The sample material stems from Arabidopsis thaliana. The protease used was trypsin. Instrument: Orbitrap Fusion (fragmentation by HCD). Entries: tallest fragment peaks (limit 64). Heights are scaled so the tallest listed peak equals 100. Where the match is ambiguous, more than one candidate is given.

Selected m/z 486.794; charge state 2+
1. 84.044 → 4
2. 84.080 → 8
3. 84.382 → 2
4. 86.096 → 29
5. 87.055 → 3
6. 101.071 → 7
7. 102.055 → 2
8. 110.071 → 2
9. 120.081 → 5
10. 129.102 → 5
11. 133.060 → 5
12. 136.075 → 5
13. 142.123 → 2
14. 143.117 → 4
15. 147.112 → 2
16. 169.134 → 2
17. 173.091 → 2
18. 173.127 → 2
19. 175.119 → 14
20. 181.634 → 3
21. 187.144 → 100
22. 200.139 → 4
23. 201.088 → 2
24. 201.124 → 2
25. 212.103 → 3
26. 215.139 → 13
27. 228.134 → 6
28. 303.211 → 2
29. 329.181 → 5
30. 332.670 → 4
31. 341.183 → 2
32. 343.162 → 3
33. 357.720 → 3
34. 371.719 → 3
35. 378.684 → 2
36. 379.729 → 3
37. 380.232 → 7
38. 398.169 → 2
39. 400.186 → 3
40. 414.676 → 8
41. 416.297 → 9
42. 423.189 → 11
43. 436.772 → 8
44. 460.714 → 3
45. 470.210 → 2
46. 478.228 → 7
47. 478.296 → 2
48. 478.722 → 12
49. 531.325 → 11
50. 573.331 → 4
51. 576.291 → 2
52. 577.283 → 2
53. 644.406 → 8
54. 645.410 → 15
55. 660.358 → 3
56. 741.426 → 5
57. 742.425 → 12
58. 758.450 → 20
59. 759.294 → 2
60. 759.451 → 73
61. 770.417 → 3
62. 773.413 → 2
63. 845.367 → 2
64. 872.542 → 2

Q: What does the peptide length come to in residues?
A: It contains 8 residues.

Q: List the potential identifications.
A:
1. TINLDLKR 0.99

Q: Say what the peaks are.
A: 84.080 -> imm. K-17, 86.096 -> imm. L/I, 87.055 -> imm. N, 175.119 -> y1, 187.144 -> a2, 200.139 -> internal IN-28, 215.139 -> b2, 228.134 -> internal IN, 303.211 -> y2, 329.181 -> b3, 343.162 -> internal NLD, 379.729 -> y6^2+, 416.297 -> y3, 531.325 -> y4, 644.406 -> y5, 741.426 -> y6-17, 758.450 -> y6

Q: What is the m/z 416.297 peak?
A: m/z 416.297 corresponds to y3, i.e. the last 3 residues (LKR), charge 1+.

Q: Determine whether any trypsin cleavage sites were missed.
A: Count: 1. Location: after K7.

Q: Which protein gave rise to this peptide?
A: S-adenosylmethionine synthase 1 (SAM1, P23686), residues 349 to 356 (other genes whose proteins hold it: 4).